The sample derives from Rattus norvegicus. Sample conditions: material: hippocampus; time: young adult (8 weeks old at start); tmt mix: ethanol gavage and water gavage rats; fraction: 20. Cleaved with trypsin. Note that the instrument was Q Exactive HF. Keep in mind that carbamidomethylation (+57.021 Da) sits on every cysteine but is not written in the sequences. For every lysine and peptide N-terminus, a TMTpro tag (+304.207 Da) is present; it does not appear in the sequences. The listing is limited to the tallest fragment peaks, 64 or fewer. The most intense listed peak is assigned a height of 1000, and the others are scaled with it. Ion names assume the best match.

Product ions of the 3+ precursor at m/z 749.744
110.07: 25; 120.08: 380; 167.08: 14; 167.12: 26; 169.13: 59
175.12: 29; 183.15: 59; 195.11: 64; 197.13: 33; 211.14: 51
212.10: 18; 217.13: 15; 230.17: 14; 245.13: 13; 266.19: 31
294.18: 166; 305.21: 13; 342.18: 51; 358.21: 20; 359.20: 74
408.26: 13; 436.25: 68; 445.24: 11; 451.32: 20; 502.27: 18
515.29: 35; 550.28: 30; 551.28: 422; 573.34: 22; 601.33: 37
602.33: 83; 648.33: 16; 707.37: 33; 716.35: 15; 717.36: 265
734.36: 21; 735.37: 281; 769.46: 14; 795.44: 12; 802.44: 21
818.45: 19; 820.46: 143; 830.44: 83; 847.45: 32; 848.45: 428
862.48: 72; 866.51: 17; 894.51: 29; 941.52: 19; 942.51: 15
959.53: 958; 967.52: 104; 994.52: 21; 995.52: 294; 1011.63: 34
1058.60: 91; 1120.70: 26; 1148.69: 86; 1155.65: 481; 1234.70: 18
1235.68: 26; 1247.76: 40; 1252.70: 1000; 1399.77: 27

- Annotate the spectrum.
  y12	1252.70
y9	959.53
y11	1155.65
b5	848.45
b2	551.28
imm F	120.08
b6	995.52
b4	735.37
b4-18	717.36
internal PPV	294.18
a5	820.46
a6	967.52
y10	1058.60
b5-18	830.44
y6	602.33
y3	359.20
y8	862.48
b1	436.25
internal PP	195.11
internal PV-28	169.13
internal PL-28	183.15
y3-17	342.18
internal PL	211.14
internal PLFSGV	601.33
y5	515.29
internal PV	197.13
a4	707.37
y1	175.12
y13	1399.77
y12-17	1235.68
internal PP-28	167.12
internal LFP	358.21
y9-18	941.52
y12-18	1234.70
internal PLFSG	502.27
b3	648.33
y9-17	942.51
internal FP-28	217.13
intact tag	305.21
a1	408.26
internal FP	245.13
internal PSLF	445.24

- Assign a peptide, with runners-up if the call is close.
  {"MDPSLFPPVPLFSGVPSR": "99%"}

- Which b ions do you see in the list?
  b1, b2, b3, b4, b5 and b6.

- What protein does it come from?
  Mannosyl-oligosaccharide glucosidase (Mogs, O88941), residues 421 to 438.

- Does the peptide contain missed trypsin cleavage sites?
  There are none.

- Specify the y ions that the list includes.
  y1, y3, y5, y6, y8, y9, y10, y11, y12 and y13.